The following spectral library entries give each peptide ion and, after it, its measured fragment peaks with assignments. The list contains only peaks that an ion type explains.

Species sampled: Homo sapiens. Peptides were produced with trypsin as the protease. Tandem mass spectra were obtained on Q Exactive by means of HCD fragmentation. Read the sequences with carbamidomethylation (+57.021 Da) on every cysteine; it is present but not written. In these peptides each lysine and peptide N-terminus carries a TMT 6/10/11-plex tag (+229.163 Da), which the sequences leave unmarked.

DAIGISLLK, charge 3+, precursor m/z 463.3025
173.128 27 IS-28 internal
183.112 3 IS-18 internal
201.123 8 IS internal
230.169 20 whole tag
240.134 10 GIS-18 internal
245.183 1 y2(2+)
258.143 2 GIS internal
345.196 12 b1
359.248 2 y1-17
376.275 82 y1
388.238 8 a2
416.233 34 b2
489.359 84 y2
501.323 9 a3
529.318 35 b3
558.347 1 a4
586.339 100 b4
602.442 13 y3
671.425 9 a5
689.475 17 y4
699.422 19 b5
758.461 3 a6
768.444 30 b6-18
786.454 19 b6
881.529 2 b7-18
Estimated confidence: 99%

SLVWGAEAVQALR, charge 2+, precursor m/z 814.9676
101.071 19 Imm-Q
102.055 13 Imm-E
112.087 10 Imm-R-17
158.092 14 y1-17
159.091 7 Imm-W
175.119 86 y1
200.103 7 QA internal
201.086 9 AE internal
228.133 7 VQ internal
230.169 100 whole tag
258.108 8 GAE internal
271.176 14 y2-17
288.202 7 y2
289.206 20 a1
299.171 7 AVQ internal
317.201 72 b1
329.144 7 GAEA internal
342.213 8 y3-17
359.239 10 y3
402.290 29 a2
412.275 8 b2-18
428.212 7 EAVQ internal
430.285 95 b2
444.186 8 WGAE internal
470.271 8 y4-17
487.301 9 y4
501.359 20 a3
529.354 88 b3
586.368 7 y5
647.867 12 y12-18(2+)
657.402 35 y6
687.439 9 a4
715.432 21 b4
772.454 29 b5
805.964 7 parent-18(2+)
843.491 17 b6
857.481 12 y8
914.503 51 y9
944.539 6 a7
972.534 31 b7
1043.570 30 b8
1100.581 84 y10
1142.639 15 b9
1199.650 37 y11
1270.700 9 b10
1312.733 26 y12
Estimated confidence: 99%